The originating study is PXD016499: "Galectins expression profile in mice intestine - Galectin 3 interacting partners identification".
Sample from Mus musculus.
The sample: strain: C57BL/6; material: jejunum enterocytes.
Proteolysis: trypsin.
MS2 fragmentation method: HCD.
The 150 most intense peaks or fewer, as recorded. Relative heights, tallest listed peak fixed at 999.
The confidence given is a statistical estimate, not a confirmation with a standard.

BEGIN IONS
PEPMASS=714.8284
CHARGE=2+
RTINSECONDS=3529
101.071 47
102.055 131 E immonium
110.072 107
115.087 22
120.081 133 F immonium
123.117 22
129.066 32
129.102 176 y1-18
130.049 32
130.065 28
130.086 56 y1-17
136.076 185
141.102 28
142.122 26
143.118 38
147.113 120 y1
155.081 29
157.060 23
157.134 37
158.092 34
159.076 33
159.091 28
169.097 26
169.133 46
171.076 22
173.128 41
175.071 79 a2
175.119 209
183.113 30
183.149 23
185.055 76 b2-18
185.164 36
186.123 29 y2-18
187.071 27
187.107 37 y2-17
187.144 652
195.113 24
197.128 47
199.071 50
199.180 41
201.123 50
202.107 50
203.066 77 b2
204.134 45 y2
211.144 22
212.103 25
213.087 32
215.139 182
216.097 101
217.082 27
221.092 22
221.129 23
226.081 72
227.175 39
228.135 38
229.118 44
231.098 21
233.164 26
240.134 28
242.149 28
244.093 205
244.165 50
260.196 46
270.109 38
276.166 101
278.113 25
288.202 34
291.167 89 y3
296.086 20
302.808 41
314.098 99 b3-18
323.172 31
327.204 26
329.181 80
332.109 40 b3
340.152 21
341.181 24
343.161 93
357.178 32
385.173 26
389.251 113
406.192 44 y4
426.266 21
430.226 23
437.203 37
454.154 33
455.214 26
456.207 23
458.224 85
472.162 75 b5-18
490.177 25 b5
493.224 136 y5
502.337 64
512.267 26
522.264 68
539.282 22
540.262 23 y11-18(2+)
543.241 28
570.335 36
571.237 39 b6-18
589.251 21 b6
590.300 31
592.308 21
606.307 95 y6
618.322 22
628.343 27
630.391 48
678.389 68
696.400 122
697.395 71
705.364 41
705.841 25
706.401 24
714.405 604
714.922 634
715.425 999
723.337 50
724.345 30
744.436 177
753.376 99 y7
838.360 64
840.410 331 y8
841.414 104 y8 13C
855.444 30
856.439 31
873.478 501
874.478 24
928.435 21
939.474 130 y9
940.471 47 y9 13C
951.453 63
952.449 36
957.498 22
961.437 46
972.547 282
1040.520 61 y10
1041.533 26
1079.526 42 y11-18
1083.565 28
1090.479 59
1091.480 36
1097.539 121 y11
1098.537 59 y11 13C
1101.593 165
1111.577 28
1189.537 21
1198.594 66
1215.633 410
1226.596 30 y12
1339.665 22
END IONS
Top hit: DSEGTVSFLSDSGK (confident, 99%)
Modified residues: none
Calculated mass: 1427.6416 Da
Cleavages seen: 12 of 13
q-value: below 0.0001
Organism: Mus musculus
Precursor neutral mass: 1427.642 Da